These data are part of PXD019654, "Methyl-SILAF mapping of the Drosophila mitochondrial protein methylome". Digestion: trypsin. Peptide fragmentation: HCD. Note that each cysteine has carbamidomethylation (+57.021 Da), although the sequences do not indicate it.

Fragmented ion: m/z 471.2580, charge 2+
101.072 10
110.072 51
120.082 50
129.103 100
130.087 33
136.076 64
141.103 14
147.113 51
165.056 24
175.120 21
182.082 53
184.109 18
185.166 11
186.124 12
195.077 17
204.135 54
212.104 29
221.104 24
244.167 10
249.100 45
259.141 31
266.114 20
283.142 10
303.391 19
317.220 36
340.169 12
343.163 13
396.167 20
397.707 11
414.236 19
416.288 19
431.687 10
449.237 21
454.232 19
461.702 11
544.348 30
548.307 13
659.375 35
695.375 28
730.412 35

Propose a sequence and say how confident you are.
1. NPAN[+0.9840]GAVIGK | 99%

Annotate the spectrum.
* 129.103 = y1-H2O
* 130.087 = y1-NH3
* 147.113 = y1
* 184.109 = a2
* 186.124 = y2-H2O
* 195.077 = b2-NH3
* 204.135 = y2
* 212.104 = b2
* 244.167 = y5++
* 266.114 = b3-NH3
* 283.142 = b3
* 317.220 = y3
* 343.163 = internal-N[+0.9840]GAV
* 414.236 = y9++
* 416.288 = y4
* 544.348 = y6
* 659.375 = y7
* 730.412 = y8

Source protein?
Succinate-semialdehyde dehydrogenase (Ssadh, Q9VBP6), residues 51 to 60.

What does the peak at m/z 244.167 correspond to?
The peak at m/z 244.167 is y5++: the last 5 residues (AVIGK), charge 2+.